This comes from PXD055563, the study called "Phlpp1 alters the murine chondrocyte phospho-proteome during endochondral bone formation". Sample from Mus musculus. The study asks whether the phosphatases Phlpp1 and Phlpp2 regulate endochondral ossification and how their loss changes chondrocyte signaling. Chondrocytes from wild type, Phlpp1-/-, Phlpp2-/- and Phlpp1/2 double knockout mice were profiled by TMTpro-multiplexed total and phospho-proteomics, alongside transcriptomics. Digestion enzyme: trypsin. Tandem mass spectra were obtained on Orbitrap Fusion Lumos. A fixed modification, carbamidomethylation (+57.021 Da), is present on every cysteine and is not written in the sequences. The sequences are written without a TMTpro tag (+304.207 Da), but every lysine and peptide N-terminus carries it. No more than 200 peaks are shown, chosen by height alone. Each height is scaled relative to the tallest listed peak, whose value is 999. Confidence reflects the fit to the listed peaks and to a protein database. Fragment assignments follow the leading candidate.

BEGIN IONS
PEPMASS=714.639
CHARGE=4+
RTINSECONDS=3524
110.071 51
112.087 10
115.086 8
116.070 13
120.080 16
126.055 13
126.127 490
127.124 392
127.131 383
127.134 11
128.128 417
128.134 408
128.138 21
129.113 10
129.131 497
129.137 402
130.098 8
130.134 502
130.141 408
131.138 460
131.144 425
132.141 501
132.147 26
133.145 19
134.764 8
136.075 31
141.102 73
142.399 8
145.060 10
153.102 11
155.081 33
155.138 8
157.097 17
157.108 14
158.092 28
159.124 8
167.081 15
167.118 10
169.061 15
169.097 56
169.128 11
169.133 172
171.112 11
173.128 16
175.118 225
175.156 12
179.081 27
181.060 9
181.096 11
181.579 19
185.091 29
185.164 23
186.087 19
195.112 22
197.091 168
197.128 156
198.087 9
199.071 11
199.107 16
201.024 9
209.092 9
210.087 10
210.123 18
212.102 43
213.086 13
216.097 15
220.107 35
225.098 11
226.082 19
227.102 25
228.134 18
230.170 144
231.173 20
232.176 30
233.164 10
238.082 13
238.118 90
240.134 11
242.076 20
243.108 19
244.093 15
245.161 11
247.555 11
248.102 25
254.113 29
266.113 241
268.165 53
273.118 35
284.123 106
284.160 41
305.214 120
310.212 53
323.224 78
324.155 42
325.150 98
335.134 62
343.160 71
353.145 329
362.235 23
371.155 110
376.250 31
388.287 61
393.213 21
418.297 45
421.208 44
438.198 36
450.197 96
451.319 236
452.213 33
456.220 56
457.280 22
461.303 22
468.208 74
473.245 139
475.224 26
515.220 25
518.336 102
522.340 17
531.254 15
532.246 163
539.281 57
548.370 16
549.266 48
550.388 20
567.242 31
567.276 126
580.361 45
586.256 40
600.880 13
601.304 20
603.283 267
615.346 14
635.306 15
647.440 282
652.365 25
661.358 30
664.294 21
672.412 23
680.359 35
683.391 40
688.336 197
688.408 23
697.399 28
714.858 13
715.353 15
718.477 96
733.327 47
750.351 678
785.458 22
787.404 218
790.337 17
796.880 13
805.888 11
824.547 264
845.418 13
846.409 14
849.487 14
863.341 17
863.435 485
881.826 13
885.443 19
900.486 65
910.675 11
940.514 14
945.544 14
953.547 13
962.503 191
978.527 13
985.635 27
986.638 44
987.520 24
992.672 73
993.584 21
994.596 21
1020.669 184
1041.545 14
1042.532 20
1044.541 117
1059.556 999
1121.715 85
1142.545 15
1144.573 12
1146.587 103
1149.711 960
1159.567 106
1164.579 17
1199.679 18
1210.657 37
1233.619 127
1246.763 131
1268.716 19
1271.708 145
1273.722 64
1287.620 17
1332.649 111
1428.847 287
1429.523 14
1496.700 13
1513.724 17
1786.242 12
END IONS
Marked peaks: 175.118 y1+ +R, 473.245 y4+ +PNS, 601.304 y5+ +Q, 688.336 y6+ +S, 787.404 y7+ +V, 900.486 y8+ +I, 987.520 y9+ +S, 1044.541 y10+ +G, 824.547 b2+ +SK, 461.303 b3++ +P, 1020.669 b4+ +V, 1149.711 b5+ +E, 1246.763 b6+ +P, 672.412 b7++ +P, 785.458 b9++ +PE, 849.487 b10++ +Q, 978.527 b13++ +NGS, 157.108 y1-H2O+, 158.092 y1-NH3+, 456.220 y4-NH3+, 635.306 y12-NH3++, 796.880 y15-NH3++, 845.418 y16-NH3++, 992.672 a4+, 1121.715 a5+, 324.155 internal EPP, 421.208 internal EPPP, 452.213 internal PPEQ, 549.266 internal PPPEQ, 112.087 imm. R-NH3, 129.113 imm. R, 305.214 cleaved tag, 126.127 reporter ion, 127.124 reporter ion, 127.131 reporter ion, 127.134 reporter ion, 128.128 reporter ion, 128.134 reporter ion, 128.138 reporter ion, 129.131 reporter ion, 129.137 reporter ion, 130.134 reporter ion, 130.141 reporter ion, 131.138 reporter ion, 131.144 reporter ion, 132.141 reporter ion, 132.147 reporter ion, 133.145 reporter ion
Putative peptide: SKPVEPPPEQNGSIVSQPNSR
P(correct): 90%
Alternative assignments: none close
Elemental formula: C111[13C]14H205N31[15N]4O40
Matched intensity: 48%
Cleavages seen: 16 of 20
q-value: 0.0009
Precursor neutral mass: 2854.527 Da
Residues the ladder does not order: S1-K2, P8-E9, P18-S20